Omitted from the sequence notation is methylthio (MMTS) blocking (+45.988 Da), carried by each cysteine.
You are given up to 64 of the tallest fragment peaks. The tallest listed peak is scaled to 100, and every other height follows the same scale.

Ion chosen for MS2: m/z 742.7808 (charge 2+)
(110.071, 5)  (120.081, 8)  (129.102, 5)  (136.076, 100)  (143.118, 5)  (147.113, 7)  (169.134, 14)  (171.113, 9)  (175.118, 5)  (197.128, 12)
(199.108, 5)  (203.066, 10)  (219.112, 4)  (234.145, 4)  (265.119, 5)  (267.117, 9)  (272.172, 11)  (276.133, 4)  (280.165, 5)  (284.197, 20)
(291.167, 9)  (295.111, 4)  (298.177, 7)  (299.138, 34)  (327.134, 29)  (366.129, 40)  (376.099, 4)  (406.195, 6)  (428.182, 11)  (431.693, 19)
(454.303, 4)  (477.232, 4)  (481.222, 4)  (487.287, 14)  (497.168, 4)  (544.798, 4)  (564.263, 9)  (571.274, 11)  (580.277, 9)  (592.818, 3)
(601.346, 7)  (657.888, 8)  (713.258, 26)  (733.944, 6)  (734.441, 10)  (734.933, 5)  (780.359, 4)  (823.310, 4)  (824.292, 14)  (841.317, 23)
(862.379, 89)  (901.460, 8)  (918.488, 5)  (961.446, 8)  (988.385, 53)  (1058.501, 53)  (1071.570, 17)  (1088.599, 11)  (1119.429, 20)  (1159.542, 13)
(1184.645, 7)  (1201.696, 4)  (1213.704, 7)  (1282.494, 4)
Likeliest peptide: SDYMFQCSADGSK, probability 99%
Mods: only the fixed ones
Molecular formula: C60H89N15O23S3
Calculated monoisotopic mass: 1483.5418 Da
Explained intensity: 40%
Bond coverage: 11 of 12
From protein: Glutathione synthetase (Gss, P46413)
Location: 126-138
Precursor neutral mass: 1483.547 Da
Order taken from the database: S1-D2
Fragment annotation: y1 = 147.11 | y2 = 234.15 | y3 = 291.17 | y4 = 406.20 | y5 = 477.23 | y6 = 564.26 | y7 = 713.26 | y8 = 841.32 | y9 = 988.39 | y10 = 1119.43 | y11 = 1282.49 | b2 = 203.07 | b3 = 366.13 | b4 = 497.17 | y1-H2O = 129.10 | y8-H2O = 823.31 | y8-NH3 = 824.29 | imm. F = 120.08 | imm. Y = 136.08
Apparently also in the isolation window: YYTPVPCEPATAK/2 at m/z 743.34, with b2 = 327.13 | b3 = 428.18 | y5 = 487.29 | y8 = 862.38 | y9 = 961.45 | y10 = 1058.50 | y11 = 1159.54

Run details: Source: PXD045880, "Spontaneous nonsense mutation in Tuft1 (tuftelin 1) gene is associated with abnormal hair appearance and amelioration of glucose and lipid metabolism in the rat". Species of origin: Rattus norvegicus. Sample conditions: strain: BXH6 recombinant inbred; material: liver; genotype: wild type. Proteins were proteolysed with trypsin. Measured on Orbitrap Exploris 480 (HCD).